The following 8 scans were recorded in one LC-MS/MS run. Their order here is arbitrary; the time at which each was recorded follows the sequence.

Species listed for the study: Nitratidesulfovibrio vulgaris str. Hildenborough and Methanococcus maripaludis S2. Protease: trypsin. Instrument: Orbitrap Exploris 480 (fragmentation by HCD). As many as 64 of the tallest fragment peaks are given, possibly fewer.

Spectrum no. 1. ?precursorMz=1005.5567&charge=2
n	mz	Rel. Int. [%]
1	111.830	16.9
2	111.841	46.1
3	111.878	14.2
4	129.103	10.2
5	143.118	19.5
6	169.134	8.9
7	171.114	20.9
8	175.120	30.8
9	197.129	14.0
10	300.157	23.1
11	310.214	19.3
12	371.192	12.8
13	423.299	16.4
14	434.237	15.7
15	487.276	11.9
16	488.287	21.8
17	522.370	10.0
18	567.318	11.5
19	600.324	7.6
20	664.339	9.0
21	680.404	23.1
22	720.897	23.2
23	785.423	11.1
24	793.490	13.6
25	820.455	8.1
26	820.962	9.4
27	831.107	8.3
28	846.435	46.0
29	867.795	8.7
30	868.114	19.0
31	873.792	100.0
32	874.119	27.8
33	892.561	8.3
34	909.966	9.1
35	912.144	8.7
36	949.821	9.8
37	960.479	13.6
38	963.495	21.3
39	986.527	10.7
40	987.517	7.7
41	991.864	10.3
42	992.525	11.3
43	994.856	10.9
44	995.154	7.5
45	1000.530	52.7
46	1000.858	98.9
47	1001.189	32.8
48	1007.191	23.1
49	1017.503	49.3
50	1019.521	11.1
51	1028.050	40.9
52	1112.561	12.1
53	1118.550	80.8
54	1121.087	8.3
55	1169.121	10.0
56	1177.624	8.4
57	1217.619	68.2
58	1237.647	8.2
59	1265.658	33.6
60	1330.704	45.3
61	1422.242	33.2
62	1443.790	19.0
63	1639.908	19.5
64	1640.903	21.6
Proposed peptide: GLEAPVLLVTGNPSLDTASR (0.99)
Explained peaks: a2 at 143.12, b2 at 171.11, y1 at 175.12, b3 at 300.16, int. PVL at 310.21, b4 at 371.19, int. PVLL at 423.30, y4 at 434.24, int. PVLLV at 522.37, b6 at 567.32, b7 at 680.40, b8 at 793.49, y16++ at 820.46, y16++ iso1 at 820.96, y8 at 846.44, b9 at 892.56, y9 at 960.48, y10 at 1017.50, y11 at 1118.55, y12 at 1217.62, y13 at 1330.70, y14 at 1443.79, y16 at 1639.91, y16 iso1 at 1640.90
Retention time: 36.9 min

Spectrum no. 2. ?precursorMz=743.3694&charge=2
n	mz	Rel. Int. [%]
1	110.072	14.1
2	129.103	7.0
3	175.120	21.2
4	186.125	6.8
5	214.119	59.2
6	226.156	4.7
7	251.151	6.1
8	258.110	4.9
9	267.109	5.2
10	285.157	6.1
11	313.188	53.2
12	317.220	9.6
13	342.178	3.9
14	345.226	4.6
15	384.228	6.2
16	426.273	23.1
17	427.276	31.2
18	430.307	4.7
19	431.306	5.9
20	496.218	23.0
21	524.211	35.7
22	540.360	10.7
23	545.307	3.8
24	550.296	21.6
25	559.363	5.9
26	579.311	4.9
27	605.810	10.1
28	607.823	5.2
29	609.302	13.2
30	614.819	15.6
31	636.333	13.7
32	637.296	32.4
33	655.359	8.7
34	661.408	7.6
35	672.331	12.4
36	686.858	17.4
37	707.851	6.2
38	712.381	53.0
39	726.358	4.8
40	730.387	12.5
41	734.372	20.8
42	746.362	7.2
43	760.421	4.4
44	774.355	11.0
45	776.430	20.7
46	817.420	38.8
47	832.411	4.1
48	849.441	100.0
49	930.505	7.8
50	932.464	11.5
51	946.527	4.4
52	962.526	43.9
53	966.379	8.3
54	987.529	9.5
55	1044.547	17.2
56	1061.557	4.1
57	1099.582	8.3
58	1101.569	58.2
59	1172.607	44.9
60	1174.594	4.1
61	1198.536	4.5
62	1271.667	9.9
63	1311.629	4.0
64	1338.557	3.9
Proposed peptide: AADEHLHGGYFIR (0.99)
Explained peaks: imm H at 110.07, y1 at 175.12, int. HL at 251.15, b3 at 258.11, int. EH at 267.11, a5 at 496.22, b5 at 524.21, y9++ at 550.30, y10-H2O++ at 605.81, a6 at 609.30, y10++ at 614.82, b6 at 637.30, y5 at 655.36, y11++ at 672.33, y12++ at 707.85, y6 at 712.38, a7 at 746.36, b7 at 774.36, y7-NH3 at 832.41, y7 at 849.44, y8 at 962.53, y9 at 1099.58, b11 at 1198.54, b12 at 1311.63
Retention time: 17.7 min

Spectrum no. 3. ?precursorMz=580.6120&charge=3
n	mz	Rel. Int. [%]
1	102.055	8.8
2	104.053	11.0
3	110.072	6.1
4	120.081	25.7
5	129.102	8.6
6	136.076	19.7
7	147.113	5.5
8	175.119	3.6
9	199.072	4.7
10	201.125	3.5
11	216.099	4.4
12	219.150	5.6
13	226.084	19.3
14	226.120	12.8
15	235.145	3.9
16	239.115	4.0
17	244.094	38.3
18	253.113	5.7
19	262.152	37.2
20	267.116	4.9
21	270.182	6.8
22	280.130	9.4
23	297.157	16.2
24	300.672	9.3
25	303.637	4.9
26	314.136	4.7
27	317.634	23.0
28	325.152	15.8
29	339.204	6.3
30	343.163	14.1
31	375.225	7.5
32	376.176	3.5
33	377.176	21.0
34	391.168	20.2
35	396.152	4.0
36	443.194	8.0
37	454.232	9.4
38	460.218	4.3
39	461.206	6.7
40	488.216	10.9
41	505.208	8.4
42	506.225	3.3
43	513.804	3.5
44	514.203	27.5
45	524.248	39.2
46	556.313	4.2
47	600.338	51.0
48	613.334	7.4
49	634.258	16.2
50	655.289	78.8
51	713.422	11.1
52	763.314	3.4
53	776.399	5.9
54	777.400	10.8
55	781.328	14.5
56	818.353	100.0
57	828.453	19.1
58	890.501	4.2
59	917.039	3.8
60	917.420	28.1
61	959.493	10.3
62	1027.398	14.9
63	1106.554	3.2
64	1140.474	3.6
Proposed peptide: HTHEEFMDLPQIDK (0.99)
Explained peaks: imm E at 102.06, imm M at 104.05, imm H at 110.07, imm F at 120.08, y1-H2O at 129.10, y1 at 147.11, b2 at 239.12, b4++ at 253.11, y5++ at 300.67, b5++ at 317.63, int. LPQ at 339.20, y3 at 375.23, b3 at 376.18, b6++ at 391.17, int. HEE at 396.15, int. DLPQ at 454.23, b8++ at 514.20, y5 at 600.34, b5 at 634.26, y6 at 713.42, b6-H2O at 763.31, b6 at 781.33, y7 at 828.45, y8 at 959.49, b8 at 1027.40, y9 at 1106.55, b9 at 1140.47
Probably mixed in: ENVYMFDSR (2+, m/z 580.76): y1 at 175.12, b2 at 244.09, y2 at 262.15, b3 at 343.16, b4 at 506.23, y4 at 524.25, y5 at 655.29, y6 at 818.35, y7 at 917.42
Retention time: 25.3 min

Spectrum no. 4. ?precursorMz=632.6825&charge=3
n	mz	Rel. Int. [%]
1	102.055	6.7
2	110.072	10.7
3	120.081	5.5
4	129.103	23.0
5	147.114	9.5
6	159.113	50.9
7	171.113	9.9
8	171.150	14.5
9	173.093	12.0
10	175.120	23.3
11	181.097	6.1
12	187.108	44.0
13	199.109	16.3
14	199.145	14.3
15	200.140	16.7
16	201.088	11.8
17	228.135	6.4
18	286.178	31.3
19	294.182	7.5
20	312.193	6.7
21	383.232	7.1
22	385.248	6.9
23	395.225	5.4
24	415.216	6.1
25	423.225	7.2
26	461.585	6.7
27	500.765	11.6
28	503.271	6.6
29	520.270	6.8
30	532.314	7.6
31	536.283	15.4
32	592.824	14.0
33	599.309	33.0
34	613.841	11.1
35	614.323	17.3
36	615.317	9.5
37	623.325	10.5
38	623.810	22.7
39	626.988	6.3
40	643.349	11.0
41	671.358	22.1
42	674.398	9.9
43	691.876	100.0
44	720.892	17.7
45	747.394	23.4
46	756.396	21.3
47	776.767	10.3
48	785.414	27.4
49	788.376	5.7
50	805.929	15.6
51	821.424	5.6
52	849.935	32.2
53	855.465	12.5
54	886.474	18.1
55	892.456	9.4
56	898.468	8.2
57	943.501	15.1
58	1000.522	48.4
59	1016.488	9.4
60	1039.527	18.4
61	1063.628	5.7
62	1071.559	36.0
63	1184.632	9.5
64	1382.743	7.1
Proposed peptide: SVVVEPTLAGGPDTAQAKR (0.99)
Explained peaks: imm E at 102.06, a2 at 159.11, int. PT-CO at 171.11, int. VV-CO at 171.15, int. TA at 173.09, y1 at 175.12, int. PT-H2O at 181.10, b2 at 187.11, int. PT at 199.11, int. VV at 199.15, int. AK at 200.14, b3 at 286.18, int. PTL-H2O at 294.18, int. PTL at 312.19, int. PTLA at 383.23, b4 at 385.25, y10++ at 500.77, y11++ at 536.28, y12++ at 592.82, y13++ at 643.35, y6 at 674.40, y14++ at 691.88, y15-H2O++ at 747.39, y15++ at 756.40, y16++ at 805.93, y17++ at 855.47, y8 at 886.47, y9 at 943.50, y10 at 1000.52, y11 at 1071.56, y14 at 1382.74
Retention time: 19.2 min

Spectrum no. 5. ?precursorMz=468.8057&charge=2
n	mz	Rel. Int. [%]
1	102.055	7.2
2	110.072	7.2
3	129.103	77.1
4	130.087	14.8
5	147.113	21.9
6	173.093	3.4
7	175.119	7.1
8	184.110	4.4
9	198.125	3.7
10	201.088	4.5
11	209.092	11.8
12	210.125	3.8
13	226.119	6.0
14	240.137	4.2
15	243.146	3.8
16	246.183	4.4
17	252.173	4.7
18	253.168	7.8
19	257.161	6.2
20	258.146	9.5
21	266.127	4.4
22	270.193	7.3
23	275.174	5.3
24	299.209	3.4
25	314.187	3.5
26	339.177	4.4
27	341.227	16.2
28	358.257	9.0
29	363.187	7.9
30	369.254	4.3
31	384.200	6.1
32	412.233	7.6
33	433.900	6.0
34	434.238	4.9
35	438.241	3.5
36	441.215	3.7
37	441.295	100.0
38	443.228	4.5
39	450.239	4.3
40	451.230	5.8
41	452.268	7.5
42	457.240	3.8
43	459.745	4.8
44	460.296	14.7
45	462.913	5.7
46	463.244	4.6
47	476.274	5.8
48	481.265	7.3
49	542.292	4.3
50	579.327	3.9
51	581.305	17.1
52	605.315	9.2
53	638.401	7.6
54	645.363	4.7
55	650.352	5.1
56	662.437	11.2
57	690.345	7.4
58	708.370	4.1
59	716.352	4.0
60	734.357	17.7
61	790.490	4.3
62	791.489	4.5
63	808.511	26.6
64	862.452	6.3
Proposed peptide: KGILLHQK (0.99)
Explained peaks: imm H at 110.07, y1-H2O at 129.10, y1-NH3 at 130.09, y1 at 147.11, y2-H2O at 257.16, y2-NH3 at 258.15, y2 at 275.17, b3 at 299.21, y3 at 412.23, precursor-NH3++ at 460.30, y5 at 638.40, b6 at 662.44, b7 at 790.49, y7-NH3 at 791.49, y7 at 808.51
Probably mixed in: NKAEVKEELSEK (3+, m/z 468.59): b2 at 243.15, b3 at 314.19, y3 at 363.19, b4 at 443.23, y4 at 476.27, b5 at 542.29, y5 at 605.32, y6 at 734.36, y7 at 862.45
Retention time: 8.1 min

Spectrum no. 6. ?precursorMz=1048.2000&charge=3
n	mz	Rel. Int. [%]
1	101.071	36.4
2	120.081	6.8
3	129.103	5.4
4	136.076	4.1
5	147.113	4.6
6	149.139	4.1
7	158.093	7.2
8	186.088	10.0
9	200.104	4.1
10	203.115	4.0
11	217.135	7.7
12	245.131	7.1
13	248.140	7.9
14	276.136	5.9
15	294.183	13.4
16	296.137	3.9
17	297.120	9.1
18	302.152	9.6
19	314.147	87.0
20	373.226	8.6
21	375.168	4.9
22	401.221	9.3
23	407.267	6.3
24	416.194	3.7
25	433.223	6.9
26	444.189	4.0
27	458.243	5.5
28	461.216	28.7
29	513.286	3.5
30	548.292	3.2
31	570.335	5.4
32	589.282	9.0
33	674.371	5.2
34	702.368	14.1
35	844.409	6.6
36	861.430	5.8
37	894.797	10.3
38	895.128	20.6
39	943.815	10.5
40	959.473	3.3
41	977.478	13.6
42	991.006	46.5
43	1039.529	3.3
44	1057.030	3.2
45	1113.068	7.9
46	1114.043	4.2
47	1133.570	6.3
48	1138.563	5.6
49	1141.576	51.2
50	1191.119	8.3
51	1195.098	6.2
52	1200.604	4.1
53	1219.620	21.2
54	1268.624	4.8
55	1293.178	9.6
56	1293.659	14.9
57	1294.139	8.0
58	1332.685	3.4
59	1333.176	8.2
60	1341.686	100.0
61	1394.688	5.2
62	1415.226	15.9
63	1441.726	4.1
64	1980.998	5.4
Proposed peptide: NAQFPFGVGMLPANTRPGSPTGGGNFYIFK (0.99)
Explained peaks: imm Q at 101.07, imm F at 120.08, y1-H2O at 129.10, imm Y at 136.08, y1 at 147.11, a2 at 158.09, b2 at 186.09, int. AQ at 200.10, int. FP-CO at 217.14, int. FP at 245.13, int. QF-CO at 248.14, int. QF at 276.14, y2 at 294.18, b3-H2O at 296.14, b3-NH3 at 297.12, int. PFG at 302.15, b3 at 314.15, int. PFGV at 401.22, y3 at 407.27, a4 at 433.22, b4-NH3 at 444.19, int. PFGVG at 458.24, b4 at 461.22, y4 at 570.34, int. PFGVGM at 589.28, b8-NH3 at 844.41, b8 at 861.43, y27+++ at 943.82, y19++ at 991.01, y21++ at 1113.07, y22++ at 1141.58, y23++ at 1191.12, y11 at 1200.60, y24++ at 1219.62, y26-H2O++ at 1332.69, y26-NH3++ at 1333.18, y26++ at 1341.69, y27++ at 1415.23, y14 at 1441.73, y19 at 1981.00
Retention time: 42.3 min

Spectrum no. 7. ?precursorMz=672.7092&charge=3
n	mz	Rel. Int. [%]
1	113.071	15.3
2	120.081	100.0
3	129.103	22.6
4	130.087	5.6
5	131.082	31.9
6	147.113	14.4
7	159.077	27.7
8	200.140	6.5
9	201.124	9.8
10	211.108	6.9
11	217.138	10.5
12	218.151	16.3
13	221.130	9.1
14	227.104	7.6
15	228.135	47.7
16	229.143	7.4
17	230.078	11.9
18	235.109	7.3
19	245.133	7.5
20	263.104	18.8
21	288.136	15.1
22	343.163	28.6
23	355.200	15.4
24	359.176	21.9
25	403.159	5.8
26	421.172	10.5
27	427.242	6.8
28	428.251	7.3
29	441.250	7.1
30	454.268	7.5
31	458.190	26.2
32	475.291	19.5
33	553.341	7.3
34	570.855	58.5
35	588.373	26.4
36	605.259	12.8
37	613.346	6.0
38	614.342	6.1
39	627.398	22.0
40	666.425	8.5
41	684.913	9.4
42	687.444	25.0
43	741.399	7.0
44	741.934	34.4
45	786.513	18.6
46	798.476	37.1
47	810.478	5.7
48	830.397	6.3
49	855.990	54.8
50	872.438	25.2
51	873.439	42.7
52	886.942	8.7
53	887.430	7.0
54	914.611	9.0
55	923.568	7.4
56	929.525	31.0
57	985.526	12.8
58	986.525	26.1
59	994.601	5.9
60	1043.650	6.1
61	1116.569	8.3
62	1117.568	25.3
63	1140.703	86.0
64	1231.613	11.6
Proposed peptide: GTFDLNDIPEKVVIGSIAK (0.99)
Explained peaks: imm F at 120.08, y1-H2O at 129.10, y1-NH3 at 130.09, a2 at 131.08, y1 at 147.11, b2 at 159.08, y2-H2O at 200.14, y2-NH3 at 201.12, y2 at 218.15, int. PE at 227.10, y5-H2O++ at 229.14, int. ND at 230.08, int. FD-CO at 235.11, int. FD at 263.10, b3-H2O at 288.14, int. DLN at 343.16, int. PEK at 355.20, b4-H2O at 403.16, b4 at 421.17, int. PEKV at 454.27, int. DLND at 458.19, y5 at 475.29, int. PEKVV at 553.34, y11++ at 570.86, y6 at 588.37, y12++ at 627.40, int. PEKVVI at 666.43, y13++ at 684.91, y7 at 687.44, y14++ at 741.93, y8 at 786.51, y15++ at 798.48, y16++ at 855.99, y9 at 914.61, y17++ at 929.53, y10 at 1043.65, y11 at 1140.70
Probably mixed in: INMIMQTAFFK (2+, m/z 672.35): b2 at 228.14, b3 at 359.18, y3 at 441.25, y6 at 741.40, y7 at 872.44, y8 at 985.53, y9 at 1116.57
Retention time: 38.1 min

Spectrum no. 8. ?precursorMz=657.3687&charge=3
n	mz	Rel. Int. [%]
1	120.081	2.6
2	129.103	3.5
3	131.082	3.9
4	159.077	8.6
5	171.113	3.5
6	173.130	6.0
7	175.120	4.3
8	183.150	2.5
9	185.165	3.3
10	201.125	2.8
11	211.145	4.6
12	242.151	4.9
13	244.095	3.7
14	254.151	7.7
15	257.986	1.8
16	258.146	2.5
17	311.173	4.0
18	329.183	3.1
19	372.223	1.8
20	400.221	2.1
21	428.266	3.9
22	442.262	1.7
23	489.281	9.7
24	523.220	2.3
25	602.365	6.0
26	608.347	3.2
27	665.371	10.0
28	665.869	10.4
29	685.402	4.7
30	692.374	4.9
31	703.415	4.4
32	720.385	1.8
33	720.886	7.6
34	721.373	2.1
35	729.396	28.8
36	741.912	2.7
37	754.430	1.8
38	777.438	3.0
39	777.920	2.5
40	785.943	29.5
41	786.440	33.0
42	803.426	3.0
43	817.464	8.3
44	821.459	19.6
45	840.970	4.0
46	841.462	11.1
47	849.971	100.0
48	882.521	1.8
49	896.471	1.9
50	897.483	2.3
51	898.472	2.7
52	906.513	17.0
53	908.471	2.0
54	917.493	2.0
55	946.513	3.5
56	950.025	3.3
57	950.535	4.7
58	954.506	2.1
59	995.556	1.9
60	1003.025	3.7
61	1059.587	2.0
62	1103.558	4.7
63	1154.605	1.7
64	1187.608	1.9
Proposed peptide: ASLGALQNRLENTISNLR (0.99)
Explained peaks: a2 at 131.08, b2 at 159.08, int. LG at 171.11, int. SL-CO at 173.13, y1 at 175.12, int. SL at 201.13, int. LQ at 242.15, int. EN at 244.10, b3-H2O at 254.15, int. SLG at 258.15, b4-H2O at 311.17, b4 at 329.18, b5 at 400.22, y4 at 489.28, y5 at 602.37, y10++ at 608.35, y11++ at 665.37, y11++ iso1 at 665.87, y6-H2O at 685.40, y6 at 703.42, y12-H2O++ at 720.39, y12-NH3++ at 720.89, y12++ at 729.40, y13-NH3++ at 777.44, y13++ at 785.94, y13++ iso1 at 786.44, y7 at 817.46, y14++ at 821.46, y15-H2O++ at 840.97, y15-NH3++ at 841.46, y15++ at 849.97, y16++ at 906.51, y8 at 946.51, y17++ at 950.03, y17++ iso1 at 950.54, y9 at 1059.59
Retention time: 37.2 min